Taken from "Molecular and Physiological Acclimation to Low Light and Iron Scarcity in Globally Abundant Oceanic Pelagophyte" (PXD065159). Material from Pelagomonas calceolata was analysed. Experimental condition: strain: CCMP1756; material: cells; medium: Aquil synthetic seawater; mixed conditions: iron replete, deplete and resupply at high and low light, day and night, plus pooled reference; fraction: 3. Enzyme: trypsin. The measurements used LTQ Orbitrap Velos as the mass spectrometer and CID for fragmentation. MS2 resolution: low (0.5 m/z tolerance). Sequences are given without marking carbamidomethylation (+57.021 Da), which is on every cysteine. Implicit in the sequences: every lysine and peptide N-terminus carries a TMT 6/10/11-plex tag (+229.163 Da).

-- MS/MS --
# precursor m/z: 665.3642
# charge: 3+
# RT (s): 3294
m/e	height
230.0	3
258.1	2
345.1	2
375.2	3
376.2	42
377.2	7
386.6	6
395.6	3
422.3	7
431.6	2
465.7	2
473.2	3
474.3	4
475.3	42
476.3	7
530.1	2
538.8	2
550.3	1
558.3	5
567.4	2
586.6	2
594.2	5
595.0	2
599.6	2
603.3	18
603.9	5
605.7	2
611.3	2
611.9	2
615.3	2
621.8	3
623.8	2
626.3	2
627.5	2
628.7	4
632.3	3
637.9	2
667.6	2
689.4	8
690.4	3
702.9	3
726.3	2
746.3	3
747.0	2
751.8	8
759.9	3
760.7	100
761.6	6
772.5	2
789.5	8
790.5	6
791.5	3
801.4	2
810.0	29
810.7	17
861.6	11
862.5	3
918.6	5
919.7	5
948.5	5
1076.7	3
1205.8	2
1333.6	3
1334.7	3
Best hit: SGALMTASQEQWVK
Est. probability: 0.99
Chemical formula: C82[13C]8H146N20[15N]2O26S | Calculated monoisotopic mass: 1993.0708 Da | Bond coverage: 10 of 13 | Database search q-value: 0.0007 | Measured neutral mass: 1993.071 Da
Fragment ions: 376.2: y1, 377.2: y1 iso1, 422.3: b7-H2O(2+), 465.7: b8-H2O(2+), 475.3: y2, 476.3: y2 iso1, 558.3: b4, 567.4: y7(2+), 603.3: b10(2+) or y8(2+), 667.6: b11(2+), 689.4: b5, 690.4: b5 iso1, 760.7: b12(2+), 789.5: y4, 810.0: b13(2+), 810.7: y12(2+), 861.6: b7, 862.5: b7 iso1, 918.6: y5, 948.5: b8, 1333.6: b11, 1334.7: b11 iso1